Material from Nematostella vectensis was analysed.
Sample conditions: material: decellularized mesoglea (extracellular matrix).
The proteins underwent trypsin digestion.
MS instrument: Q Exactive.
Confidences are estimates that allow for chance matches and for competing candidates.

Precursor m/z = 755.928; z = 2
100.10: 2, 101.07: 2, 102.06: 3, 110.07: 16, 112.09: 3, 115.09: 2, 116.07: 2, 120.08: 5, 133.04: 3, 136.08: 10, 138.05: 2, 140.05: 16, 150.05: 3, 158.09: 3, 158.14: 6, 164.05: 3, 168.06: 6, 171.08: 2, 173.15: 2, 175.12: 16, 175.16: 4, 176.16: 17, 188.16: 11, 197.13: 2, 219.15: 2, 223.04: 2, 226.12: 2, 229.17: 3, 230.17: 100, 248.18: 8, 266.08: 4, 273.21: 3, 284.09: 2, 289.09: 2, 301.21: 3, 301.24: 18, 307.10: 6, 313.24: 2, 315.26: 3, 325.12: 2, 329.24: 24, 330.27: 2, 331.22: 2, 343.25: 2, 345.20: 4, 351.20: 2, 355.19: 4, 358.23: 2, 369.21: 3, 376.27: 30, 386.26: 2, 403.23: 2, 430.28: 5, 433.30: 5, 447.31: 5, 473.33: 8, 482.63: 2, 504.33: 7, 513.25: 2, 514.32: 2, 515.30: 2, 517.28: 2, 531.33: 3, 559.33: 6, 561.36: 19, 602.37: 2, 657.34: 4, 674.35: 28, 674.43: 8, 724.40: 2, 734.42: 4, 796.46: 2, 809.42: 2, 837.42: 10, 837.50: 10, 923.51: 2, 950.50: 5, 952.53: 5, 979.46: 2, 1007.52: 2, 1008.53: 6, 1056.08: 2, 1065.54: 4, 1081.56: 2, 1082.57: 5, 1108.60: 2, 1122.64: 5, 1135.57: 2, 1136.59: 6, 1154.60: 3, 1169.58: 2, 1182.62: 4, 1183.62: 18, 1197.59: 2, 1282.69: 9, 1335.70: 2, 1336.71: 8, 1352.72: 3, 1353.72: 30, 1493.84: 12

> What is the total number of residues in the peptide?
The peptide has 10 residues.

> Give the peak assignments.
[(136.08, "immonium Y"), (230.17, "tag ion"), (301.24, "a1"), (329.24, "b1"), (376.27, "y1"), (430.28, "b2"), (447.31, "y2"), (504.33, "y3"), (531.33, "a3"), (559.33, "b3"), (561.36, "y4"), (674.35, "b4"), (674.43, "y5"), (809.42, "a5"), (837.42, "b5"), (837.50, "y6"), (950.50, "b6"), (952.53, "y7"), (1007.52, "b7"), (1081.56, "y8"), (1135.57, "b9"), (1182.62, "y9")]

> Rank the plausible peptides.
[TMT6plex]-VTQ[Deamidated]DYLGGAK[TMT6plex] [high]